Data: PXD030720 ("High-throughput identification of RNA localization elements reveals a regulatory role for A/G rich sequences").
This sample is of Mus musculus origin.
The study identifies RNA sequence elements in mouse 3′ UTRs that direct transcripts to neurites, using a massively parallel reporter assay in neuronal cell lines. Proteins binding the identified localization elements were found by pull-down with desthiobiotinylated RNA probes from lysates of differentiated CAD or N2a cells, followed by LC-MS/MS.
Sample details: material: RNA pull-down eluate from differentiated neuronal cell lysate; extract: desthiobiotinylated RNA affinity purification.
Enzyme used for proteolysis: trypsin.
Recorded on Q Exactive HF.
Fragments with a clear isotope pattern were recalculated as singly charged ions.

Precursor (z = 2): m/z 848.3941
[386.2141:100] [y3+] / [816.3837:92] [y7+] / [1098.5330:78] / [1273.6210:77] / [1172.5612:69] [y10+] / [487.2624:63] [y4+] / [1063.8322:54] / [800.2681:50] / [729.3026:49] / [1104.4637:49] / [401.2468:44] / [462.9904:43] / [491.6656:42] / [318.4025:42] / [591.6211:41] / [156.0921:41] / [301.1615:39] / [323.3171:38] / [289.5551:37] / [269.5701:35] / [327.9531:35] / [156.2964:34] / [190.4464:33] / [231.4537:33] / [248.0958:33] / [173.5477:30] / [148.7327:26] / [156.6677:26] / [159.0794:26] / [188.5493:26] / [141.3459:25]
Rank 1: TSSFTDQLDDVTPNR
Confidence: 90%
Other possibilities: none found
Formula: C70H110N20O29
Calculated mass: 1694.7748 Da
Error: -0.7 ppm
Bonds covered: 4 of 14
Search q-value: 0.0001
Source protein: Golgin subfamily A member 4 (Golga4, Q91VW5)
Taxon: Mus musculus
Order not fixed by the main ion series: T1-T5, D6-L8, D9-V11, P13-R15